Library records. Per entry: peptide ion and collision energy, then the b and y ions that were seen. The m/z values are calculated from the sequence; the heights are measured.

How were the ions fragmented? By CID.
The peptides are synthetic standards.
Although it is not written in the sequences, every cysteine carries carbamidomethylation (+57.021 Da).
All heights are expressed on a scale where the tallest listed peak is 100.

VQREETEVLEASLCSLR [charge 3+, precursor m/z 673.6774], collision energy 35
BEGIN PEAKS
535.266 (100) <y4>,
642.825 (83) <b11^2+>,
735.382 (62) <y6>,
607.307 (60) <b10^2+>,
648.350 (42) <y5>,
806.419 (40) <y7>,
822.898 (40) <b14^2+>,
542.785 (39) <b9^2+>,
375.235 (30) <y3>,
866.415 (27) <b15^2+>,
922.957 (27) <b16^2+>,
743.368 (26) <b6>,
935.461 (24) <y8>,
686.341 (23) <b12^2+>,
486.243 (16) <b8^2+>,
896.449 (16) <y15^2+>,
971.479 (13) <b8>,
288.203 (12) <y2>,
872.411 (9) <b7>,
524.776 (7) <y9^2+>,
1084.563 (7) <b9>,
436.709 (6) <b7^2+>,
468.234 (5) <y8^2+>,
638.832 (5) <y11^2+>,
1048.546 (5) <y9>,
574.311 (4) <y10^2+>,
324.679 (2) <y5^2+>,
513.278 (2) <b4>,
689.356 (2) <y12^2+>,
818.398 (2) <y14^2+>,
960.478 (2) <y16^2+>,
1147.614 (2) <y10>,
228.134 (1) <b2>,
368.195 (1) <y6^2+>,
403.713 (1) <y7^2+>,
753.877 (1) <y13^2+>,
1213.606 (1) <b10>
END PEAKS

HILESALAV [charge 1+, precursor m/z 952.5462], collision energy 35
BEGIN PEAKS
835.467 (100) <b8>,
764.430 (67) <b7>,
651.346 (24) <b6>,
493.277 (5) <b4>,
580.309 (3) <b5>,
364.234 (2) <b3>,
702.403 (2) <y7>
END PEAKS

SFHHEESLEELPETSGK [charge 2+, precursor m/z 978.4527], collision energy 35
BEGIN PEAKS
618.309 (100) <y6>,
1338.596 (96) <b11>,
861.402 (86) <y15^2+>,
1225.512 (41) <b10>,
731.393 (34) <y7>,
1584.739 (32) <y14>,
792.873 (31) <y14^2+>,
1447.680 (31) <y13>,
1189.595 (27) <y11>,
1318.637 (27) <y12>,
1096.469 (21) <b9>,
767.311 (20) <b6>,
860.436 (20) <y8>,
638.268 (17) <b5>,
989.479 (14) <y9>,
392.214 (13) <y4>,
1102.563 (12) <y10>,
967.427 (11) <b8>,
372.167 (10) <b3>,
509.226 (10) <b4>,
854.343 (9) <b7>,
1564.691 (9) <b13>,
291.166 (3) <y3>,
521.257 (3) <y5>,
905.400 (3) <b16^2+>,
1665.739 (3) <b14>,
548.738 (2) <b9^2+>,
613.260 (2) <b10^2+>,
669.802 (2) <b11^2+>,
782.849 (2) <b13^2+>,
833.373 (2) <b14^2+>,
876.889 (2) <b15^2+>,
934.937 (2) <y16^2+>,
1435.649 (2) <b12>,
1752.771 (1) <b15>
END PEAKS

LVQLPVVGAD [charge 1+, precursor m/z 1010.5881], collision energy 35
BEGIN PEAKS
877.551 (100) <b9>,
749.492 (92) <b7>,
557.293 (68) <y6>,
650.424 (30) <b6>,
806.513 (28) <b8>,
670.377 (17) <y7>,
798.436 (14) <y8>,
341.218 (6) <b3>,
454.302 (6) <b4>,
361.172 (4) <y4>,
551.355 (4) <b5>,
897.504 (3) <y9>
END PEAKS

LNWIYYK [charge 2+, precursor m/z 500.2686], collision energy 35
BEGIN PEAKS
772.403 (100) <y5>,
473.239 (29) <y3>,
228.134 (28) <b2>,
586.324 (23) <y4>,
414.214 (14) <b3>,
886.446 (13) <y6>,
310.176 (10) <y2>,
386.705 (5) <y5^2+>,
527.298 (5) <b4>,
690.361 (4) <b5>,
853.424 (4) <b6>,
443.727 (2) <y6^2+>,
147.113 (1) <y1>
END PEAKS

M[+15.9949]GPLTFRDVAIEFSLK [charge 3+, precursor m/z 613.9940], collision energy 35
BEGIN PEAKS
818.459 (100) <y14^2+>,
807.461 (52) <y7>,
713.390 (46) <y12^2+>,
663.317 (36) <b6>,
847.435 (36) <b15^2+>,
552.779 (34) <b10^2+>,
517.260 (33) <b9^2+>,
736.424 (33) <y6>,
819.418 (28) <b7>,
623.340 (19) <y5>,
494.297 (14) <y4>,
589.332 (12) <y10^2+>,
769.932 (10) <y13^2+>,
467.726 (8) <b8^2+>,
673.842 (7) <b12^2+>,
790.893 (7) <b14^2+>,
368.716 (6) <y6^2+>,
205.064 (5) <b2>,
516.249 (5) <b5>,
415.201 (4) <b4>,
1104.551 (4) <b10>,
404.234 (3) <y7^2+>,
410.213 (3) <b7^2+>,
747.376 (3) <b13^2+>,
906.529 (3) <y8>,
934.445 (3) <b8>,
1033.514 (3) <b9>,
347.229 (2) <y3>,
453.768 (2) <y8^2+>,
1021.556 (2) <y9>,
260.197 (1) <y2>,
511.282 (1) <y9^2+>
END PEAKS

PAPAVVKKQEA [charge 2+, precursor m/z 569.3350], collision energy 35
BEGIN PEAKS
485.290 (100) <y9^2+>,
520.809 (8) <y10^2+>,
524.811 (8) <b10^2+>,
702.414 (7) <y6>,
969.573 (7) <y9>,
535.324 (4) <b6>,
436.255 (3) <b5>,
460.290 (3) <b9^2+>,
475.251 (3) <y4>,
603.346 (3) <y5>,
663.419 (2) <b7>,
801.483 (2) <y7>,
169.097 (1) <b2>,
436.764 (1) <y8^2+>,
872.520 (1) <y8>
END PEAKS

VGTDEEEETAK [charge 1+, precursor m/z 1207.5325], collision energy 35
BEGIN PEAKS
835.368 (100) <y7>,
889.342 (41) <b8>,
706.325 (26) <y6>,
950.395 (25) <y8>,
448.240 (24) <y4>,
577.283 (22) <y5>,
1061.427 (22) <b10>,
990.390 (20) <b9>,
760.300 (15) <b7>,
1051.443 (13) <y9>,
631.257 (10) <b6>,
1108.464 (9) <y10>,
373.172 (3) <b4>
END PEAKS

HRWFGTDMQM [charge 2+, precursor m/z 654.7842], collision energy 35
BEGIN PEAKS
580.259 (100) <b9^2+>,
627.315 (40) <b4>,
900.411 (32) <b7>,
524.184 (26) <y4>,
450.709 (19) <b7^2+>,
1031.452 (15) <b8>,
516.229 (13) <b8^2+>,
409.157 (11) <y3>,
294.167 (9) <b2>,
393.196 (9) <b6^2+>,
625.232 (9) <y5>,
785.384 (6) <b6>,
1015.401 (6) <y8>,
278.117 (4) <y2>,
480.247 (4) <b3>,
586.255 (4) <y9^2+>,
682.253 (4) <y6>,
684.336 (4) <b5>,
829.322 (4) <y7>,
1159.510 (4) <b9>,
342.672 (2) <b5^2+>
END PEAKS

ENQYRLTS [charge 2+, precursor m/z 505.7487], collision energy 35
BEGIN PEAKS
453.227 (100) <b7^2+>,
476.283 (40) <y4>,
639.346 (36) <y5>,
207.098 (18) <y2>,
767.405 (16) <y6>,
804.400 (16) <b6>,
320.182 (7) <y3>,
372.151 (7) <b3>,
384.206 (7) <y6^2+>,
691.316 (7) <b5>,
905.448 (7) <b7>,
244.093 (4) <b2>,
402.704 (4) <b6^2+>,
441.227 (4) <y7^2+>,
535.215 (4) <b4>
END PEAKS